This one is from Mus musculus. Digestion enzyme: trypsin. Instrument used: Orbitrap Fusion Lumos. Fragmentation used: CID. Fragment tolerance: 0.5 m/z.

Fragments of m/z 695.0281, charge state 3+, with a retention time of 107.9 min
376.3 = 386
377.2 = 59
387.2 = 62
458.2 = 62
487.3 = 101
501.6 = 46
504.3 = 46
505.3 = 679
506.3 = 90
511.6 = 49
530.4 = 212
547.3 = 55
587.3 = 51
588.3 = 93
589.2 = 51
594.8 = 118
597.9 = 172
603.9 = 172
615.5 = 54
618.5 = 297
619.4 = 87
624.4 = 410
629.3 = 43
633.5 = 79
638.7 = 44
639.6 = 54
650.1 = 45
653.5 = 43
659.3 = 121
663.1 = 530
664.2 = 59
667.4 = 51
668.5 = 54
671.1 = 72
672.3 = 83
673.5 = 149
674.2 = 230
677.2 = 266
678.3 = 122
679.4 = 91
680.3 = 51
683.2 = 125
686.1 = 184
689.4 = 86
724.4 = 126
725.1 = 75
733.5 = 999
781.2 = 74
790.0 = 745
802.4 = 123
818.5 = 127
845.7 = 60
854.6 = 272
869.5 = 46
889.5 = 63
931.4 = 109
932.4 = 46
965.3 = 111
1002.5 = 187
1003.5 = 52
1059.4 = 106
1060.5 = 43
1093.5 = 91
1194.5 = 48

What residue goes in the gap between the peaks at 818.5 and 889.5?
The two peaks differ by 71.0; this matches alanine (A), residue mass 71.0.

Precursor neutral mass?
The calculation (m/z − 1.00728) × 3 returns 2082.062 Da.

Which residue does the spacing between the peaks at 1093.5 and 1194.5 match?
The residue matching the gap of 101.0 is threonine (T), residue mass 101.0.

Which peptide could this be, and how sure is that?
(+229.16)-FSDGNSQGATAEAIEK(+229.16), 0.99

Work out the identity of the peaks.
y1 at 376.3 | y2 at 505.3 | y3 at 618.5 | y4 at 689.4 | y5 at 818.5 | y6 at 889.5 | y11^2 at 667.4 | b7 at 965.3 | b9 at 1093.5 | b9^2 at 547.3 | b10 at 1194.5 | b10^2 at 597.9 | b11^2 at 633.5 | b13^2 at 733.5 | b14^2 at 790.0 | b15^2 at 854.6 | y2-H2O at 487.3 | y12^2 or b13-H2O^2 at 724.4 | y2 13C at 506.3 | y3 13C at 619.4

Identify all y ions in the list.
y1, y2, y3, y4, y5, y6 and y11.